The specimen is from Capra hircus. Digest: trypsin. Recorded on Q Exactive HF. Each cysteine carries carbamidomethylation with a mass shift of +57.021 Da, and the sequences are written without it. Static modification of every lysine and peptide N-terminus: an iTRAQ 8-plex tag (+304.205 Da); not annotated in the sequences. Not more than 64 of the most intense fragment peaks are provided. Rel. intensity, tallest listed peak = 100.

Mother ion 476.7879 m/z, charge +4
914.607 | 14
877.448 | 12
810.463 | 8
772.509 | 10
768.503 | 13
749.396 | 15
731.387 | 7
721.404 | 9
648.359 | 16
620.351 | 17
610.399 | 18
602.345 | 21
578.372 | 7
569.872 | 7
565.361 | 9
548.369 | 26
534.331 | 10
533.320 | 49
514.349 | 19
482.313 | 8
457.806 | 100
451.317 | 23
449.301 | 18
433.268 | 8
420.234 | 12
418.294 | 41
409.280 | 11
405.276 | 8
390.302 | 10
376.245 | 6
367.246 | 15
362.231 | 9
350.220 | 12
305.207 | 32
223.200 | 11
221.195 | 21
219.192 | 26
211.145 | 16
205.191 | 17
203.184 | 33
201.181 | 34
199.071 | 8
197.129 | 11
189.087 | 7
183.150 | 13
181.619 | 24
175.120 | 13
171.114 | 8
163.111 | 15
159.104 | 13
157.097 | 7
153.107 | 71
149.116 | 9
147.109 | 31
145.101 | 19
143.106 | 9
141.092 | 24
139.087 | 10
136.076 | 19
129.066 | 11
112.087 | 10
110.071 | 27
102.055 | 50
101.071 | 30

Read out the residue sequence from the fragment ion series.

In neutral form, the 4+ precursor at m/z 476.7879 has a mass of 1903.122 Da.

y series (read from the C-terminus; start 19.018, water plus a proton):
y1 451.317: +432.299 = K(+304.21)
y2 548.369: +97.052 = P
y(n) 914.607: +366.238 = residues left unassigned
Remainder from the last y ion to MH+: 989.52 = residues left unassigned

In the b series, reading runs from the N-terminus and begins at a proton (1.007):
b1 418.294: +417.287 = L/I with the terminal +304.21
b2 533.320: +115.026 = D
b3 620.351: +87.031 = S
b4 749.396: +129.045 = E
b5 877.448: +128.052 = Q

The complement of y 914.607 lies 113.08 from b 877.448: L/I

Partial sequence: LDSEQL[366.238]PK. Each L may be isoleucine.

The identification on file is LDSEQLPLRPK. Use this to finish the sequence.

366.238 Da is PLR, whose residues add up to 366.238.
Peptide mass: 1903.135 Da (calculated).

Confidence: firm
Labelled peaks: immonium Q (101.071), immonium E (102.055), immonium R-NH3 (112.087), PLR internal (367.246), a1 (390.302), y4^2 (409.280), b1 (418.294), y1 (451.317), y5^2 (457.806), y6^2 (514.349), b2 (533.320), y2 (548.369), y7-NH3^2 (569.872), y7^2 (578.372), b3-H2O (602.345), b3 (620.351), a4 (721.404), b4-H2O (731.387), b4 (749.396), b5 (877.448), y5 (914.607)